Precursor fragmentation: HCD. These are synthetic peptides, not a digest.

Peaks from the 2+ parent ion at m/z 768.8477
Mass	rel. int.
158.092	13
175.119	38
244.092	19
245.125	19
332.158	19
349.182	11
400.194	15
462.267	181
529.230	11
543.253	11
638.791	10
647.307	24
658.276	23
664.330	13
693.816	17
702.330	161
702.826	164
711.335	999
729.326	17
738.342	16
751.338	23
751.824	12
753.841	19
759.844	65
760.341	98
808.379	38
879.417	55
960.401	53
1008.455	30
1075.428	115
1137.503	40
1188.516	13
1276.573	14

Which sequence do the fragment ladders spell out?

Precursor: m/z 768.8477; charge: 2+; neutral mass: 1535.681 Da.

Series: y; read from: C-terminus; start: water plus a proton (19.018):
y1 175.119: +156.101 = R
y3 349.182: +174.063 = a mass that would fit S + S
y4 462.267: +113.085 = L/I
y6 664.330: +202.063 = a gap that may be A + M, or D + S (this step gives no order)
y8 808.379: +144.049 = a gap that may be G + S (this step gives no order)
y9 879.417: +71.038 = A
y10 1008.455: +129.038 = E
y11 1137.503: +129.048 = E
Gap from the last y ion to MH+: 399.19 = a gap that this step does not resolve

b ions in order from the N-terminus, measured from a proton (1.007):
b2 244.092: +243.085 = a gap that may be D + Q, or E + N, or G + W (this step gives no order)
b3 400.194: +156.102 = R
b4 529.230: +129.036 = E
b5 658.276: +129.046 = E
b 960.401: +302.125 = a gap that this step does not resolve
b 1075.428: +115.027 = D
b 1188.516: +113.088 = L/I
From: last b ion; to: whole peptide (MH+ - H2O); difference: 330.16 = a gap that this step does not resolve

Across the two ladders, b 960.401 to the complement of y 664.330: 87.04 = S

The steps fix <gap 243.085>REEA<gap 144.049>SDL<gap 174.063>R, where a mass stands for residues that they leave open. L stands for leucine or isoleucine, which have the same mass.

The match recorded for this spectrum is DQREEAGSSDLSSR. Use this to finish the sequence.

Gap 243.085 -> DQ (243.086)
Gap 144.049 -> GS (144.053)
Gap 174.063 -> SS (174.064)
The peptide's calculated mass is 1535.681 Da.

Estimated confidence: 0.99
Ion assignments:
158.092  y1-17
175.119  y1
244.092  b2
245.125  y2-17
332.158  y3-17
349.182  y3
400.194  b3
462.267  y4
529.230  b4
543.253  internal QREE
638.791  y12-17^2
647.307  y12^2
658.276  b5
664.330  y6
702.330  y13-18^2
702.826  y13-17^2
711.335  y13^2
759.844  precursor-18^2
760.341  precursor-17^2
808.379  y8
879.417  y9
960.401  b9
1008.455  y10
1075.428  b10
1137.503  y11
1188.516  b11
1276.573  y12-17